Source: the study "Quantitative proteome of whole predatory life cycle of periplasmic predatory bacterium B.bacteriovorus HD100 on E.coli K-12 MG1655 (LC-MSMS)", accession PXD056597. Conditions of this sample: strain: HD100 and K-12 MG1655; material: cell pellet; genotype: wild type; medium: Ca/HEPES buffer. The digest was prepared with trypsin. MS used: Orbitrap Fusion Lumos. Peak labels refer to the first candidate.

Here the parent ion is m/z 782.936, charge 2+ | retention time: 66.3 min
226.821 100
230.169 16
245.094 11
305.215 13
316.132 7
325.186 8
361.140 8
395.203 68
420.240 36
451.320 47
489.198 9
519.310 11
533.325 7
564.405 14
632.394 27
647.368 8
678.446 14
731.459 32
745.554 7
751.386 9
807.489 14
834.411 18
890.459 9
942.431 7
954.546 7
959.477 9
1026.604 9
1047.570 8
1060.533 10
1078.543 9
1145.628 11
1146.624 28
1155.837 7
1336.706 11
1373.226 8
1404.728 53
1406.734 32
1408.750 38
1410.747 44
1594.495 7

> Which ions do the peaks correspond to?
305.215: tag ion
325.186: internal VPQ
395.203: y3
420.240: b1
519.310: b2
632.394: b3
731.459: b4
834.411: y7
1145.628: y10

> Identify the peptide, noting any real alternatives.
1. [TMTpro]-DVLVPQVDGYR, probability 0.98

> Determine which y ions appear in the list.
y3, y7 and y10.

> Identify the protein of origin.
Lycopene cyclase (Bd1730, Q6MMA6), residues 178 to 188.

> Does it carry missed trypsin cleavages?
No, none.